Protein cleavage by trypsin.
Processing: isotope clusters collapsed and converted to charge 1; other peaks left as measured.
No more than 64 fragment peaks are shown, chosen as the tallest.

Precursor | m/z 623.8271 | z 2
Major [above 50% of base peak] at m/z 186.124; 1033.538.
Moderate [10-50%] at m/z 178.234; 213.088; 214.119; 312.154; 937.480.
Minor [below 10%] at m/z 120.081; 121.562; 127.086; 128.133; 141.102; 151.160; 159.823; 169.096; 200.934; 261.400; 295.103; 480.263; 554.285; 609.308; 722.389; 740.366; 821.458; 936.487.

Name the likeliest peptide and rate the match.
- NVPDVLEWFK: near certain, 99%

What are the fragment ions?
y8 1033.54 | a2 186.12 | PD internal 213.09 | VPD internal 312.15 | b2 214.12 | y7 936.49 | y6 821.46 | y3 480.26 | PDVLE internal 554.29 | y5 722.39 | PDVLEW internal 740.37 | y4 609.31 | imm F 120.08

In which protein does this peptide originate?
Ribosome assembly factor mrt4 (LOC113496324, A0A7E5VSL1, Trichoplusia ni), residues 108 to 117.

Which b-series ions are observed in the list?
b2.

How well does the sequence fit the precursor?
Compared with the calculated m/z (623.8270), the error amounts to +0.2 ppm.

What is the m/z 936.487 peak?
The ion y7 accounts for m/z 936.487: the last 7 residues (DVLEWFK), charge 1+.